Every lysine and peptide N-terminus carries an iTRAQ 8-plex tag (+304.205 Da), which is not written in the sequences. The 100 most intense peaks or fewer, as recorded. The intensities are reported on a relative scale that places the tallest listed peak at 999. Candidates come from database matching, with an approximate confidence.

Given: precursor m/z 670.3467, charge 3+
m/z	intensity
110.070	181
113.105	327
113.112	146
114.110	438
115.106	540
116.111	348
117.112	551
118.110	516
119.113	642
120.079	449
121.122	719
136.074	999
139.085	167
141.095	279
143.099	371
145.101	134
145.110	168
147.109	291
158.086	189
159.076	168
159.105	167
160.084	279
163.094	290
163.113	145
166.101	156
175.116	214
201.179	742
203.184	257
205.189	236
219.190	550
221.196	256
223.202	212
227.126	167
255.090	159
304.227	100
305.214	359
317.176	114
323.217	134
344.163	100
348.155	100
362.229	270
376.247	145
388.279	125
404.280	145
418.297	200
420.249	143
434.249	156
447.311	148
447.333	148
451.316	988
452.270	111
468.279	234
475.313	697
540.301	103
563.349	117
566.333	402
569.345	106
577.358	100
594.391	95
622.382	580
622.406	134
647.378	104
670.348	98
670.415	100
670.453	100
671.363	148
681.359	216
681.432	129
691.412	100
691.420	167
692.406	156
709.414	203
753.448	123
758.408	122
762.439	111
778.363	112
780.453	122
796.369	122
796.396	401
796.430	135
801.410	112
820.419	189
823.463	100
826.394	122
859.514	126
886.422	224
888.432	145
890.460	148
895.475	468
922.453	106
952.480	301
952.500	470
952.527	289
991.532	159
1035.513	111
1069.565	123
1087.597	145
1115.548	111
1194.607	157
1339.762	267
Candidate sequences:
- GLFSADGYVDNDK [0.98]
Elemental formula: C75[13C]14H137N21[15N]2O29
Monoisotopic mass: 2008.0363 Da
Share of listed intensity explained: 42%
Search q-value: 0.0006
From protein: Vitamin B12-dependent ribonucleotide reductase (TEU_03710, A0A097QSP7)
Observed mass: 2008.018 Da
Annotated peaks: [(451.316, "y1"), (566.333, "y2"), (362.229, "b1"), (475.313, "b2"), (622.382, "b3"), (709.414, "b4"), (780.453, "b5"), (895.475, "b6"), (952.500, "b7"), (1115.548, "b8"), (691.412, "b4-18"), (762.439, "b5-18"), (447.311, "a2"), (594.391, "a3"), (670.348, "precursor(3+)"), (136.074, "Imm-Y"), (113.105, "reporter ion"), (113.112, "reporter ion"), (114.110, "reporter ion"), (115.106, "reporter ion"), (116.111, "reporter ion"), (117.112, "reporter ion"), (118.110, "reporter ion"), (119.113, "reporter ion"), (121.122, "reporter ion")]

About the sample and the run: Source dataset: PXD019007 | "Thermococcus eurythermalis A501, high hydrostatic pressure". The sample is from Thermococcus eurythermalis. Experimental condition: strain: A501; material: cells; medium: Thermococcales rich medium; genome: CP008887-CP008888. The enzyme used for digestion was trypsin. Spectrometer: TripleTOF 5600.